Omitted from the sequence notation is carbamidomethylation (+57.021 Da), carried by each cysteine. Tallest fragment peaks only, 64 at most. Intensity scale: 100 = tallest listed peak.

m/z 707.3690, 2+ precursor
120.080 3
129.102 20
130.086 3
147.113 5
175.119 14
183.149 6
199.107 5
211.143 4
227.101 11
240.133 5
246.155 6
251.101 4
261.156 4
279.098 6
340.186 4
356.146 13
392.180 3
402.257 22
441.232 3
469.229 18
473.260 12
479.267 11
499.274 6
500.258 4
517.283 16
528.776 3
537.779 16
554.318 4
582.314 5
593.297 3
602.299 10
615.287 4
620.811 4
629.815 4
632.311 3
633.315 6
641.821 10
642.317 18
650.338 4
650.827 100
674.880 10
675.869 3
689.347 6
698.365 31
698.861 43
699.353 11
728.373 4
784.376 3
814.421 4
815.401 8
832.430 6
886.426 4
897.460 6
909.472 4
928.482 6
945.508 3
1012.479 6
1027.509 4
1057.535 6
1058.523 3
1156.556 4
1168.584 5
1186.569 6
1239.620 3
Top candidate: IPEELSLDDRAR
Reliability: firm
Molecular formula: C59H100N18O22
Mass error: -1.8 ppm
Share of listed intensity explained: 77%
Neutral mass: 1412.723 Da
Stretches of unproven order: S6-L7
Peak assignments: y1 175.119; a2 183.149; int(PE-CO) 199.107; b2 211.143; int(PE) 227.101; y2 246.155; b3 340.186; int(PEE) 356.146; y3 402.257; a4 441.232; b4 469.229; y8++ 473.260; y4-H2O 499.274; y4-NH3 500.258; y4 517.283; y9-H2O++ 528.776; y9++ 537.779; a5 554.318; b5 582.314; y10-H2O++ 593.297; y10++ 602.299; y5-NH3 615.287; y5 632.311; y11-H2O++ 641.821; y11-NH3++ 642.317; y11++ 650.827; prec-H2O++ 698.365; prec-NH3++ 698.861; y6-NH3 728.373; y7-H2O 814.421; y7-NH3 815.401; y7 832.430; b8 897.460; y8-NH3 928.482; y8 945.508; b9 1012.479; y9-NH3 1057.535; b10 1168.584; y10-NH3 1186.569; b11 1239.620

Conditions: The sample: run type: standard. Precursors were fragmented using HCD. No biological sample was used; the peptides were synthesised.